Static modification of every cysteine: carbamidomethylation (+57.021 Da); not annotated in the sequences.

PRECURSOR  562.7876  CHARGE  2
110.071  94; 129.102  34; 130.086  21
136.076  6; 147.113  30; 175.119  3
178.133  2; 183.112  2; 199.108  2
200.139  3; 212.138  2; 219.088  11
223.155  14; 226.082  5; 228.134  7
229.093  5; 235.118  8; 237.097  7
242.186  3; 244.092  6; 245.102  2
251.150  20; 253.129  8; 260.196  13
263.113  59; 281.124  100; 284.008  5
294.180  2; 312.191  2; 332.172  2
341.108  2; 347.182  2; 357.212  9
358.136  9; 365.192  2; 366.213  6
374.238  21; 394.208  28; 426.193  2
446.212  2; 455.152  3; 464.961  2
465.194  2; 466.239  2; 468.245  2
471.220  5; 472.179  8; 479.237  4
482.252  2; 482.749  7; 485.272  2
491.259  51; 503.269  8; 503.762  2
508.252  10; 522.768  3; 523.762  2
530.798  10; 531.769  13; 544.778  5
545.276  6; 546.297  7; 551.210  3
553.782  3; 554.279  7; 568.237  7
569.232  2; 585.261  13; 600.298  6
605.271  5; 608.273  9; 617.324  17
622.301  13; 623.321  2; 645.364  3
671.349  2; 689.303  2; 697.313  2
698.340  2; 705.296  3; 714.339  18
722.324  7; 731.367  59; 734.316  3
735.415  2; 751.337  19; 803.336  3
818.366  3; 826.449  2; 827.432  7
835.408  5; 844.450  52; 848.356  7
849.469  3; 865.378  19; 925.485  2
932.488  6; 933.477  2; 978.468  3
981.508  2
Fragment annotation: b2 (281.124), H immonium (110.071), y6 (731.367), b2-H2O (263.113), y7 (844.450), y8^2 (491.259), y1-H2O (129.102), y1 (147.113), b3 (394.208), y3 (374.238), y1-NH3 (130.086), internal HL (251.150), b6 (751.337), b7 (865.378), y6-NH3 (714.339), y5 (617.324), internal HL-CO (223.155), y2 (260.196), b4 (508.252), y3-NH3 (357.212), internal NNE (358.136), internal NNEN (472.179), a2 (253.129), b7-NH3 (848.356), y8-NH3^2 (482.749), precursor-NH3^2 (554.279), internal LN (228.134), y5-NH3 (600.298), internal NE (244.092), a3 (366.213), internal NN (229.093), internal NE-H2O (226.082), internal LNNE (471.220), b5-NH3 (605.271), internal HLNN (479.237), internal LN-CO (200.139), b8 (978.468), y2-H2O (242.186), precursor-H2O^2 (553.782), internal HLN (365.192), y4-H2O (485.272), y8-H2O^2 (482.252), y8 (981.508)
Suggested sequence: (ac)-THLNNENLK (confident)
Molecular formula: C47H77N15O17 | Share of listed intensity explained: 77% | From protein: Cyclin-dependent kinase 5 activator 1 (CDK5R1, Q15078) | Taxon: Homo sapiens | Precursor neutral mass: 1123.561 Da | Stretches of unproven order: N5-E6

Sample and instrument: Biological source: Homo sapiens. Fragmented using HCD.